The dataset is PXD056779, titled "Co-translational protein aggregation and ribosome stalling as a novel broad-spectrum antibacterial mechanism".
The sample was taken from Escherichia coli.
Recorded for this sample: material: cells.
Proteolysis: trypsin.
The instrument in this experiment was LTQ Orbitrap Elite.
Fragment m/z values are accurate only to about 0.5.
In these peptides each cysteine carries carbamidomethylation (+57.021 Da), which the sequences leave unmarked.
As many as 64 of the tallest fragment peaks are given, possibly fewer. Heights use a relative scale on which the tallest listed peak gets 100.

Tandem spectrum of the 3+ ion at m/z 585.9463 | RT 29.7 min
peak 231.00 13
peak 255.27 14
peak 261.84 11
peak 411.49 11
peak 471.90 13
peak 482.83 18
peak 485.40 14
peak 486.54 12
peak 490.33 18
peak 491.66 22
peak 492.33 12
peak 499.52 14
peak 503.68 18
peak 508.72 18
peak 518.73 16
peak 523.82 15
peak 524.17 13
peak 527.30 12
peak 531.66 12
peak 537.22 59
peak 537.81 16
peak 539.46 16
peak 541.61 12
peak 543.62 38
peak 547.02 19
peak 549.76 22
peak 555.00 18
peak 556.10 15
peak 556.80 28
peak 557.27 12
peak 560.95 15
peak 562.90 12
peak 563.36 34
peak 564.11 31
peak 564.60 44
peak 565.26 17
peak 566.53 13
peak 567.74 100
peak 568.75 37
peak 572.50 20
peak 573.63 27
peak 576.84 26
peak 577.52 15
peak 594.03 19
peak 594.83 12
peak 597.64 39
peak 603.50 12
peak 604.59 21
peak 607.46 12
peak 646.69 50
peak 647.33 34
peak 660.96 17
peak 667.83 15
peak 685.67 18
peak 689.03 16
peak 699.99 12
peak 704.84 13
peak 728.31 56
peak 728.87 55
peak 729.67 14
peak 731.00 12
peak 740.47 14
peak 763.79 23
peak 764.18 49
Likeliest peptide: GATAYVTLEPCSHHGR, 90%
PTMs: only the fixed ones | Calculated monoisotopic mass: 1754.8159 Da | Error: +0.7 ppm | Share of listed intensity explained: 21% | From protein: Riboflavin biosynthesis protein RibD (ribD, P25539) | Residues: 65-80 | Species: Escherichia coli
Assignments:
| m/z | ion |
|---|---|
| 728.31 | y12 2+ |
| 646.69 | y11 2+ |
| 764.18 | y13 2+ |
| 597.64 | y10 2+ |
| 543.62 | y14 3+ |
| 563.36 | b6 |
| 547.02 | y9 2+ |
| 490.33 | y8 2+ |